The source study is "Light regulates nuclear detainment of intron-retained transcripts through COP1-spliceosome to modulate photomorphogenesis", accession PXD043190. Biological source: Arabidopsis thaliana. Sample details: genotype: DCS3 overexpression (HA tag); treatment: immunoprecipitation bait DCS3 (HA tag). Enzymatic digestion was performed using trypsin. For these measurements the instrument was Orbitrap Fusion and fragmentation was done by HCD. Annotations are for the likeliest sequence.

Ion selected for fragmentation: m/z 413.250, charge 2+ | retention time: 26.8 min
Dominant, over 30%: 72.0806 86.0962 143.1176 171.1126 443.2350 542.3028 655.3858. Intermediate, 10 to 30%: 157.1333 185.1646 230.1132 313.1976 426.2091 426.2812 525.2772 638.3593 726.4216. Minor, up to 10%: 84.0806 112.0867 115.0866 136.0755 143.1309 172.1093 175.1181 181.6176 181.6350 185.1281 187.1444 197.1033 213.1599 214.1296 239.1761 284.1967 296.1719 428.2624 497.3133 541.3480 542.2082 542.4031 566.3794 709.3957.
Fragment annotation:
- imm(V), 72.0806
- imm(L/I), 86.0962
- imm(R-17), 112.0867
- a2, 143.1176
- int AI-28, 157.1333
- b2, 171.1126
- int AI, 185.1281
- int IV-28, 185.1646
- int IV, 213.1599
- int GR, 214.1296
- y2, 230.1132
- b3, 284.1967
- int VGR, 313.1976
- y4-17, 426.2091
- int IVGR, 426.2812
- y4, 443.2350
- y5-17, 525.2772
- y5, 542.3028
- y6-17, 638.3593
- y6, 655.3858
- y7-17, 709.3957
- y7, 726.4216
What it could be:
1. VAIVGRPN	0.99
Chemical formula: C36H64N12O10; Calculated monoisotopic mass: 824.4868 Da; Intensity explained: 92%; Bonds covered: 5 of 7; Neutral mass: 824.485 Da; Specificity: one end was not made by the enzyme